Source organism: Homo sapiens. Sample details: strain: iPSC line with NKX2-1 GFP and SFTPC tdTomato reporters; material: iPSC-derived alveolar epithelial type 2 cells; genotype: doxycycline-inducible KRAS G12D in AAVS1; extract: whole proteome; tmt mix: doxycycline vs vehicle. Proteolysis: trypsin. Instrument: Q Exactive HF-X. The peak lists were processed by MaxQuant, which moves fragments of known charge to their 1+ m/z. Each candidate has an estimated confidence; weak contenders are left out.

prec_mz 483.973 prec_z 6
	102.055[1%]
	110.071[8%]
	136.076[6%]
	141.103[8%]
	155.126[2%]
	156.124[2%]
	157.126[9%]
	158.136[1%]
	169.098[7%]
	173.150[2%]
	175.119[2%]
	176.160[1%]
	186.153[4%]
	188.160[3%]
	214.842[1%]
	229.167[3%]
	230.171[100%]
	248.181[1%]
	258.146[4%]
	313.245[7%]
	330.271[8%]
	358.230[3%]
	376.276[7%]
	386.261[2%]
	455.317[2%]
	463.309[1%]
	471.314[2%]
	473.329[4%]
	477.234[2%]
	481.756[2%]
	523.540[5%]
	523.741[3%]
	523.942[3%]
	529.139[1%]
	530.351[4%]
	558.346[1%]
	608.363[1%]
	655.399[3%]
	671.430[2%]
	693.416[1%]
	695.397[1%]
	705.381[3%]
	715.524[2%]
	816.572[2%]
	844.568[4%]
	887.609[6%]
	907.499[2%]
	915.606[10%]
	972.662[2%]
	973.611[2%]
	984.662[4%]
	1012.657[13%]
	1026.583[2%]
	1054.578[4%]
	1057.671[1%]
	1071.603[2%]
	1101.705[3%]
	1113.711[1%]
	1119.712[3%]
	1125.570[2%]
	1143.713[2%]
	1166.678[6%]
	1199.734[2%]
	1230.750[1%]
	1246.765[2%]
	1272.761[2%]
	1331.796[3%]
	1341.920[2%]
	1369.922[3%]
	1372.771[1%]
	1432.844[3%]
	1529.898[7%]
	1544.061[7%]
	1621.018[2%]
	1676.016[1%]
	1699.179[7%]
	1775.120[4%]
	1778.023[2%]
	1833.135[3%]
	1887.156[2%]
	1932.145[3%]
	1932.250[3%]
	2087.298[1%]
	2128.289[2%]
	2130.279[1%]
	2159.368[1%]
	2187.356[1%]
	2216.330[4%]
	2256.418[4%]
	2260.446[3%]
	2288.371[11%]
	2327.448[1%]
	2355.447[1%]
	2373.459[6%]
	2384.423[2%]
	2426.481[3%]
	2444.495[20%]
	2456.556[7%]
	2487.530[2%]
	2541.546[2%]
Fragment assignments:
102.055 imm E
230.171 cleaved tag
258.146 y3
330.271 a1
455.317 b2
655.399 b4
972.662 y5
984.662 a5
1012.657 b5
1101.705 y6
1113.711 y12-H2O^2+
1230.750 y7
1331.796 y8
1341.920 a6
1369.922 b6
1432.844 y9
1529.898 y10
1887.156 y11
2355.447 y13-H2O
2373.459 y13
2426.481 y14-H2O
2444.495 y14
2541.546 y15
Peptide call: K(+229.16)PAEK(+229.16)K(+229.16)PTTEEK(+229.16)K(+229.16)PAA (0.60) or (+229.16)-KPAEK(+229.16)K(+229.16)PTTEEK(+229.16)K(+229.16)PAA (0.35)
Protein: Large ribosomal subunit protein uL4 (RPL4, P36578)
Protein's organism: Homo sapiens
Precursor neutral mass: 2897.794 Da